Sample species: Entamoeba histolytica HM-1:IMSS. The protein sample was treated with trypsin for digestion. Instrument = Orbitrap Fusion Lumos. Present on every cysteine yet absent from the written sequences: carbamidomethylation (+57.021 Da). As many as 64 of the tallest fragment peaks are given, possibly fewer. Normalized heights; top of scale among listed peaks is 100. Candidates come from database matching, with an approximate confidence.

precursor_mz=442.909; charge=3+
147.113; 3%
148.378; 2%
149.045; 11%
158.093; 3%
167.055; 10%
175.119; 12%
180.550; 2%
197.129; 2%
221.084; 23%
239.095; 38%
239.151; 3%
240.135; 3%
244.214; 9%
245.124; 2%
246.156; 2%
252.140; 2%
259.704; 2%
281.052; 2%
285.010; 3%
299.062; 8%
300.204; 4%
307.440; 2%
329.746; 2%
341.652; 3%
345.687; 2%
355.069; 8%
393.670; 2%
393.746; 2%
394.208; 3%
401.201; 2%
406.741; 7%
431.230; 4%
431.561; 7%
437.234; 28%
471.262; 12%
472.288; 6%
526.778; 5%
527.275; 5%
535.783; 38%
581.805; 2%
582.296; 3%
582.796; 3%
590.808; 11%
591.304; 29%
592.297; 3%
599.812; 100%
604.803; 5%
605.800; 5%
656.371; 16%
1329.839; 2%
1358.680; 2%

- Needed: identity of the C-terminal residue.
  Arginine, i.e. R.

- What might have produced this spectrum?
  * KQEERPSPLSR [0.99]

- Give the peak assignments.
  y(1)	175.12
y(4)	472.29
y(6)	656.37
y(7)(2+)	406.74
y(8)(2+)	471.26
y(9)(2+)	535.78
y(10)(2+)	599.81
y(1)-NH3	158.09
y(2)-NH3	245.12
y(9)-H2O(2+)	526.78
y(9)-NH3(2+)	527.28
y(10)-H2O(2+)	590.81
y(10)-NH3(2+)	591.30
b(2)-H2O	239.15
b(2)-NH3	240.14
p-NH3(3+)	437.23

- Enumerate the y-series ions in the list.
  y1, y4, y6, y7, y8, y9 and y10.